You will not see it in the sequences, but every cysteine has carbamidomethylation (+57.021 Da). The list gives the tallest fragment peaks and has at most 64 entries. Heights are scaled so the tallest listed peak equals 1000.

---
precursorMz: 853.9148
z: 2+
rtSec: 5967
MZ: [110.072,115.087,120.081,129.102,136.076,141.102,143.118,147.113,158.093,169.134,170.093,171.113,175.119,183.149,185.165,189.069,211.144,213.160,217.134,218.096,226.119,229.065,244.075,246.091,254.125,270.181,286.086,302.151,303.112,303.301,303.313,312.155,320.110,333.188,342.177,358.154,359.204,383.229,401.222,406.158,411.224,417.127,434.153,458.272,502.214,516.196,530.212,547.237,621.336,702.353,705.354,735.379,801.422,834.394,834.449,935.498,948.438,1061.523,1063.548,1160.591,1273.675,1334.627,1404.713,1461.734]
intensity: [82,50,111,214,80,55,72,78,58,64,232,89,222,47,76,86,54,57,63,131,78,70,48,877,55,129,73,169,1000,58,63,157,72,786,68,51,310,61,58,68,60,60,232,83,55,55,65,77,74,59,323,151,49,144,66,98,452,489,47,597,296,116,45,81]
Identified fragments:
175.119,y1
333.188,y3
705.354,y7
834.394,y8
948.438,y9
1061.523,y10
1160.591,y11
1273.675,y12
1404.713,y13
1461.734,y14
246.091,b2
303.112,b3
434.153,b4
547.237,b5
158.093,y1-NH3
229.065,b2-NH3
286.086,b3-NH3
417.127,b4-NH3
530.212,b5-NH3
218.096,a2
406.158,a4
185.165,IV-CO internal
189.069,MG internal
213.160,IV internal
302.151,GMI internal
320.110,MGM internal
401.222,GMIV internal
Assignment: NMGMIVINEGSLDGTR
ID confidence: very strong
Modified residues: none; Calculated mass: 1705.8127 Da; Error: +1.4 ppm; Matched intensity: 67%; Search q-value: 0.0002; Protein match: Phospholipid-transporting ATPase IA (Atp8a1, P70704); Protein positions: 705-720; Protein's organism: Mus musculus; Order not fixed by the main ion series: N1-M2, G10-D13, G14-T15

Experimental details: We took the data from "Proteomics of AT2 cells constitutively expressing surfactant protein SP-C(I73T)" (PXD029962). Derived from Mus musculus. The proteins underwent trypsin digestion. The peptide ions were fragmented by HCD; the mass spectrometer was Q Exactive HF.